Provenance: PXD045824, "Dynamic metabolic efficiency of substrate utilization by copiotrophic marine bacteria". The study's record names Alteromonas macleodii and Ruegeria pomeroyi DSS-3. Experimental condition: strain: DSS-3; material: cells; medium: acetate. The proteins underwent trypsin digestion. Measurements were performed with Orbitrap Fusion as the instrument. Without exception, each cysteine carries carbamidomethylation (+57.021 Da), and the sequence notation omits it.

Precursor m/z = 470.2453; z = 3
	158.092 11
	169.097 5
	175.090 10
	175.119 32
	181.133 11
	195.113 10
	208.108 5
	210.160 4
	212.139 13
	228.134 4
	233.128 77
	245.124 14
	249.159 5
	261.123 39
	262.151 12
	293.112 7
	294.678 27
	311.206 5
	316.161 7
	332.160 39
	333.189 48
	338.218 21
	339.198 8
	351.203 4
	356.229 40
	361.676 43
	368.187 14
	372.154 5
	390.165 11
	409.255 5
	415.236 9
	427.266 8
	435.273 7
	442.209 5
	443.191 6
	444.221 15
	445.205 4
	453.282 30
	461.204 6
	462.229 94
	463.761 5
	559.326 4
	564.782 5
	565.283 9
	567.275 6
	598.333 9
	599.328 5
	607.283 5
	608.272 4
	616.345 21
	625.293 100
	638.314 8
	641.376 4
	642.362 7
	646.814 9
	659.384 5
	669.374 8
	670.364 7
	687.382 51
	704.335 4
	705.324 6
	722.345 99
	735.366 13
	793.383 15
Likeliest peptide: KVQPYAPYEASR [0.99]
PTMs: none | Elemental formula: C64H97N17O19 | Calculated mass: 1407.7147 Da | Bonds covered: 9 of 11 | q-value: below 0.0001
Interpreted peaks:
	158.092 11 = y1-NH3
	169.097 5 = int. AP
	175.090 10 = ?
	175.119 32 = y1
	181.133 11 = ?
	195.113 10 = ?
	208.108 5 = ?
	210.160 4 = b2-H2O
	212.139 13 = ?
	228.134 4 = int. VQ
	233.128 77 = int. PY-CO
	245.124 14 = y2-NH3
	249.159 5 = ?
	261.123 39 = int. PY
	262.151 12 = y2
	293.112 7 = int. YE
	294.678 27 = ?
	311.206 5 = ?
	316.161 7 = y3-NH3
	332.160 39 = int. PYA
	333.189 48 = y3
	338.218 21 = b3-H2O
	339.198 8 = ?
	351.203 4 = ?
	356.229 40 = b3
	361.676 43 = y6^2+
	368.187 14 = ?
	372.154 5 = int. PYE-H2O
	390.165 11 = int. PYE
	409.255 5 = ?
	415.236 9 = ?
	427.266 8 = ?
	435.273 7 = b4-H2O
	442.209 5 = ?
	443.191 6 = ?
	444.221 15 = y4-H2O
	445.205 4 = y4-NH3
	453.282 30 = b4
	461.204 6 = int. APYE
	462.229 94 = y4
	463.761 5 = ?
	559.326 4 = ?
	564.782 5 = ?
	565.283 9 = b10-H2O^2+
	567.275 6 = ?
	598.333 9 = b5-H2O
	599.328 5 = ?
	607.283 5 = y5-H2O
	608.272 4 = y5-NH3
	616.345 21 = b5
	625.293 100 = y5
	638.314 8 = ?
	641.376 4 = ?
	642.362 7 = ?
	646.814 9 = ?
	659.384 5 = a6
	669.374 8 = b6-H2O
	670.364 7 = ?
	687.382 51 = b6
	704.335 4 = y6-H2O
	705.324 6 = y6-NH3
	722.345 99 = y6
	735.366 13 = ?
	793.383 15 = y7